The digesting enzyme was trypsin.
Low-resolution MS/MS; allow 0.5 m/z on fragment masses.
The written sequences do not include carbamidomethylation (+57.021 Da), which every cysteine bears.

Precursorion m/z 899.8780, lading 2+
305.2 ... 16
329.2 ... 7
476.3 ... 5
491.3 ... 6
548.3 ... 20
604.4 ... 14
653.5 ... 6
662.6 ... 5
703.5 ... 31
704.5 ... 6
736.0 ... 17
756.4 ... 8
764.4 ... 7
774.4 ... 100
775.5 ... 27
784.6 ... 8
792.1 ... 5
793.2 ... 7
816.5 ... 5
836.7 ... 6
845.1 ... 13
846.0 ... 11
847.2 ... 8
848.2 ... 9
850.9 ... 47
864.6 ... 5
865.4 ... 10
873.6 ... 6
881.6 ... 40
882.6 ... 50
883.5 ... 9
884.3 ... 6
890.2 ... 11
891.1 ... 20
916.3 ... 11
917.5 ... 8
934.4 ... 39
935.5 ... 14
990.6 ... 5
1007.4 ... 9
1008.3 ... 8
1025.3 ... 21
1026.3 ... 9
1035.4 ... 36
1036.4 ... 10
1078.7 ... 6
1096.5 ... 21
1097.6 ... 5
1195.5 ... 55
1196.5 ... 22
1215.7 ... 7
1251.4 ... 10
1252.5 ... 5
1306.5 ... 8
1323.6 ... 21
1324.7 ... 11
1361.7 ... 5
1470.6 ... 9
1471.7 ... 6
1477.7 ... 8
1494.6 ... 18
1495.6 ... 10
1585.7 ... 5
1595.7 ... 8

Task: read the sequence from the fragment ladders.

Given a precursor m/z of 899.8780 and a charge of 2+, the neutral mass equals 1797.741 Da.

y ladder (C-terminus first), start = water + proton (19.018):
y? 305.2: +286.2 = a gap of unknown composition
y? 491.3: +186.1 = W
y? 548.3: +57.0 = G
y? 774.4: +226.1 = possibly E + P, or L/I + L/I
y? 934.4: +160.0 = C(+57.02)
y? 1035.4: +101.0 = T
y? 1195.5: +160.1 = C(+57.02)
y? 1323.6: +128.1 = K/Q
y? 1470.6: +147.0 = F
y? 1585.7: +115.1 = D
Remaining mass between the last y ion and MH+: 213.0 = possibly G + R, or N + V

b ions: N-terminus first, starting mass one proton (1.007):
b? 329.2: +328.2 = a gap of unknown composition
b? 476.3: +147.1 = F
b? 604.4: +128.1 = K/Q
b? 764.4: +160.0 = C(+57.02)
b? 865.4: +101.0 = T
b? 1025.3: +159.9 = C(+57.02)
b? 1251.4: +226.1 = possibly E + P, or L/I + L/I
b? 1494.6: +243.2 = possibly D + K/Q, or E + N, or G + W, or R + S
b? 1595.7: +101.1 = T
Taking water and the last b ion from MH+ leaves 185.0 = possibly A + N, or G + K/Q

Partial sequence: <gap 213.0>DF(K/Q)CTC<gap 226.1>GWT<gap 185.0>.

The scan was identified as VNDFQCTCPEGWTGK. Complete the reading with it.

213.0: VN, 213.111 by calculation
226.1: PE, 226.095 by calculation
185.0: GK, 185.116 by calculation
The whole peptide comes to 1797.745 Da, against 1797.741 measured.

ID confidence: 99%
Peak assignments: 774.4 = y7, 1195.5 = y10, 934.4 = y8, 1035.4 = y9, 775.5 = y7+i, 1196.5 = y10+i, 1323.6 = y11, 1025.3 = b8, 548.3 = y5, 891.1 = p-18^2, 1494.6 = b12, 736.0 = y12^2, 305.2 = y3, 935.5 = y8+i, 604.4 = b5, 1324.7 = y11+i, 916.3 = y8-18, 1495.6 = b12+i, 865.4 = b7, 1036.4 = y9+i, 1251.4 = b10, 1026.3 = b8+i, 1007.4 = b8-18, 1470.6 = y12, 917.5 = y8-18+i, 1595.7 = b13, 1477.7 = b12-17, 1306.5 = y11-17, 756.4 = y7-18, 329.2 = b3, 764.4 = b6, 491.3 = y4, 1471.7 = y12+i, 1585.7 = y13, 1252.5 = b10+i, 476.3 = b4